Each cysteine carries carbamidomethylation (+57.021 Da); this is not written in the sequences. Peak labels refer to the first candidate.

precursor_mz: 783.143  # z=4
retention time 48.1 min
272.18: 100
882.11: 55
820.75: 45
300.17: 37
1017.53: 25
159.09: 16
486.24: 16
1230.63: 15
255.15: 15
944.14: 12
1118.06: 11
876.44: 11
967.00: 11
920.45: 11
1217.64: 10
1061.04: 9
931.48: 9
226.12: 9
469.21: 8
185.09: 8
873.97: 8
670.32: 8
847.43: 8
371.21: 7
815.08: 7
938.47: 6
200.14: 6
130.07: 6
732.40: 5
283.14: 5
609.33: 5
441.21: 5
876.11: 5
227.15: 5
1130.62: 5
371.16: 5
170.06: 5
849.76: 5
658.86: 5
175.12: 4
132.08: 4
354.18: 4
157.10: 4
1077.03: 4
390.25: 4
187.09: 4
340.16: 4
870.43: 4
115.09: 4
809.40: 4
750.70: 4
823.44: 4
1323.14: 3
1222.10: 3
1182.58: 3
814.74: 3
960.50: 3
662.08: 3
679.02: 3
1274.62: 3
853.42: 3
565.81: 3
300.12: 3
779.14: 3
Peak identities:
m/z 823.44: y15^2
m/z 873.97: y16^2 +T
m/z 931.48: y17^2 +D
m/z 967.00: y18^2 +A
m/z 1017.53: y19^2 +T
m/z 1061.04: y20^2 +S
m/z 1118.06: y21^2 +N
m/z 1230.63: y23^2 +PQ
m/z 820.75: y23^3
m/z 849.76: y24^3 +S
m/z 882.11: y25^3 +P
m/z 920.45: y26^3 +D
m/z 944.14: y27^3 +A
m/z 300.17: b2 +WI
m/z 371.21: b3 +A
m/z 486.24: b4 +D
m/z 670.32: b6 +PS
m/z 1222.10: y23-NH3^2
m/z 272.18: a2
m/z 157.10: internal-PS-CO
m/z 185.09: internal-PS
m/z 226.12: internal-PQ
m/z 300.12: internal-DPS
m/z 159.09: Imm-W
What it could be:
#1 WIADPSPQNSTADTSKVSLGLDEN[Deamidated]VSKRI, 90%
Modifications: deamidation on N24
Formula: C134H217N37O49
Backbone bonds with an ion: 12 of 28
Observed mass: 3128.543 Da
Residues whose order the peaks leave open: W1-I2, P7-Q8, S15-I29

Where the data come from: The sample under study is from Homo sapiens. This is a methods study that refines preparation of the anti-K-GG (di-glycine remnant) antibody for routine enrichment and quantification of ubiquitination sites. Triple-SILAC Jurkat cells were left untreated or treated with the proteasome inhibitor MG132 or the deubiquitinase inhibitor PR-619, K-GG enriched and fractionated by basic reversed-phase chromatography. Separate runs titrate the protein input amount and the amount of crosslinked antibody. Sample details: strain: Jurkat; extract: K-GG peptide immunoprecipitation; method: SILAC triple labelling (light/medium/heavy), basic reversed-phase fractionation; fraction: basic reversed-phase fraction 7. Fragmentation was done with HCD.